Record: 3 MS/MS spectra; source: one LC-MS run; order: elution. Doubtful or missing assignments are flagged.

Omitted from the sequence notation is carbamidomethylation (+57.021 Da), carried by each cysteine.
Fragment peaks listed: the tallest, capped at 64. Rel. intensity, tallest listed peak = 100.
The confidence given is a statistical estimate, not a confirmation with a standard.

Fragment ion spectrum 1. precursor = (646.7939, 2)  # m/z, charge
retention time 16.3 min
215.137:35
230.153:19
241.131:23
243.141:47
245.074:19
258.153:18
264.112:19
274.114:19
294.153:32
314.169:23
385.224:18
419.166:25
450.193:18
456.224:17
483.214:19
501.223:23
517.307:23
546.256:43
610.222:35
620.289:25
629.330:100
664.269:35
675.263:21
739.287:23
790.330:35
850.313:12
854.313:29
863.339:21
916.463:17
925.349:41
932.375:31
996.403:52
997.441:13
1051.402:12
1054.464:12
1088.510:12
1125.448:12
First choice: no confident match

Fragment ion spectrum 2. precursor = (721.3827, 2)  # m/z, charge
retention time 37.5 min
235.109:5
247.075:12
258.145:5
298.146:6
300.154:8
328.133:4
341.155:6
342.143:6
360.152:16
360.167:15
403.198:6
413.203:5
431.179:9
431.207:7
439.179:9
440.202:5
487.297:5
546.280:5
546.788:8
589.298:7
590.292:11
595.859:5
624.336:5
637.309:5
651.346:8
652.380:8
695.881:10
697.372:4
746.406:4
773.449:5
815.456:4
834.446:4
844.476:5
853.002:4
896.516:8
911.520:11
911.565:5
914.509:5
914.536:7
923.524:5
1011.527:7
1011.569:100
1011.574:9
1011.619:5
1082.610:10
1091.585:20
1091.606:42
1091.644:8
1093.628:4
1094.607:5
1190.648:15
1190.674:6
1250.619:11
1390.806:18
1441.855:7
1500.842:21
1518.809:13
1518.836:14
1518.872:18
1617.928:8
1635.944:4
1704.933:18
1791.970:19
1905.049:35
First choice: MDLAPPEDVLLTK
Conf.: 0.90
Precursor error: -1.8 ppm | Bond coverage: 4 of 12 | Source protein: Microtubule-associated protein 4 (Map4, P27546) | Residues: 357-369
Ions assigned:
235.109:5 (none)
247.075:12 (b_2)
258.145:5 (none)
298.146:6 (none)
300.154:8 (none)
328.133:4 (none)
341.155:6 (none)
342.143:6 (b_3-H2O)
360.152:16 (b_3)
360.167:15 (none)
403.198:6 (a_4)
413.203:5 (none)
431.179:9 (none)
431.207:7 (b_4)
439.179:9 (none)
440.202:5 (none)
487.297:5 (none)
546.280:5 (none)
546.788:8 (none)
589.298:7 (none)
590.292:11 (none)
595.859:5 (none)
624.336:5 (none)
637.309:5 (none)
651.346:8 (none)
652.380:8 (none)
695.881:10 (none)
697.372:4 (none)
746.406:4 (none)
773.449:5 (none)
815.456:4 (none)
834.446:4 (none)
844.476:5 (none)
853.002:4 (none)
896.516:8 (y_8-H2O)
911.520:11 (none)
911.565:5 (none)
914.509:5 (y_8)
914.536:7 (none)
923.524:5 (none)
1011.527:7 (none)
1011.569:100 (none)
1011.574:9 (y_9)
1011.619:5 (none)
1082.610:10 (y_10)
1091.585:20 (none)
1091.606:42 (none)
1091.644:8 (none)
1093.628:4 (none)
1094.607:5 (none)
1190.648:15 (none)
1190.674:6 (none)
1250.619:11 (none)
1390.806:18 (none)
1441.855:7 (none)
1500.842:21 (none)
1518.809:13 (none)
1518.836:14 (none)
1518.872:18 (none)
1617.928:8 (none)
1635.944:4 (none)
1704.933:18 (none)
1791.970:19 (none)
1905.049:35 (none)

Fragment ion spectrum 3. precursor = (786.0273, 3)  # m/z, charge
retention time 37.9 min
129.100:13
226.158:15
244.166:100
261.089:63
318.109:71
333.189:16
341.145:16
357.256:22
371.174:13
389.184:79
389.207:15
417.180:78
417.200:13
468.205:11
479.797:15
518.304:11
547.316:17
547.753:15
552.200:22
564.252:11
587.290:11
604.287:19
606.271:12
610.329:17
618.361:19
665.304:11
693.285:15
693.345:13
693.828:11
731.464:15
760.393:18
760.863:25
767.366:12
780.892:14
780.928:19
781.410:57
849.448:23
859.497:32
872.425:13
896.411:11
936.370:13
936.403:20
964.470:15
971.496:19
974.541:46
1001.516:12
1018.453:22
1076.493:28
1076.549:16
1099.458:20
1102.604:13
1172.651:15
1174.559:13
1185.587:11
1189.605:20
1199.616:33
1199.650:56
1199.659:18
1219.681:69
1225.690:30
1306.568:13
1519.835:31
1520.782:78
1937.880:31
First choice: LTESPCALVASQYGWSGNMER
Conf.: 0.90
Precursor error: -1.0 ppm | Bond coverage: 5 of 20 | Source protein: Endoplasmin (Hsp90b1, P08113) | Residues: 640-660
Ions assigned:
129.100:13 (none)
226.158:15 (none)
244.166:100 (none)
261.089:63 (none)
318.109:71 (none)
333.189:16 (none)
341.145:16 (none)
357.256:22 (none)
371.174:13 (none)
389.184:79 (none)
389.207:15 (none)
417.180:78 (none)
417.200:13 (y_3-H2O)
468.205:11 (none)
479.797:15 (none)
518.304:11 (none)
547.316:17 (none)
547.753:15 (none)
552.200:22 (none)
564.252:11 (none)
587.290:11 (none)
604.287:19 (none)
606.271:12 (y_5)
610.329:17 (none)
618.361:19 (none)
665.304:11 (none)
693.285:15 (none)
693.345:13 (none)
693.828:11 (none)
731.464:15 (none)
760.393:18 (none)
760.863:25 (none)
767.366:12 (none)
780.892:14 (none)
780.928:19 (none)
781.410:57 (none)
849.448:23 (none)
859.497:32 (none)
872.425:13 (b_8)
896.411:11 (none)
936.370:13 (none)
936.403:20 (y_8)
964.470:15 (none)
971.496:19 (b_9)
974.541:46 (none)
1001.516:12 (none)
1018.453:22 (none)
1076.493:28 (none)
1076.549:16 (none)
1099.458:20 (y_9)
1102.604:13 (none)
1172.651:15 (none)
1174.559:13 (none)
1185.587:11 (none)
1189.605:20 (none)
1199.616:33 (none)
1199.650:56 (none)
1199.659:18 (none)
1219.681:69 (none)
1225.690:30 (none)
1306.568:13 (none)
1519.835:31 (none)
1520.782:78 (none)
1937.880:31 (none)

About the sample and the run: Sample source (organism): Mus musculus. The study asks whether trimethylamine N-oxide (TMAO), elevated when brown adipose tissue fails in heart failure, impairs cardiac mitochondria. Cardiac mitochondrial fractions from wild-type mice infused with TMAO or PBS were separated by SDS-PAGE; each lane was cut into 7 gel sections and each section digested and injected in duplicate. Experimental condition: run type: fraction series; material: cardiac mitochondria; extract: SDS-PAGE in-gel tryptic digest. For digestion, trypsin was used. The measurements were made on TripleTOF 5600.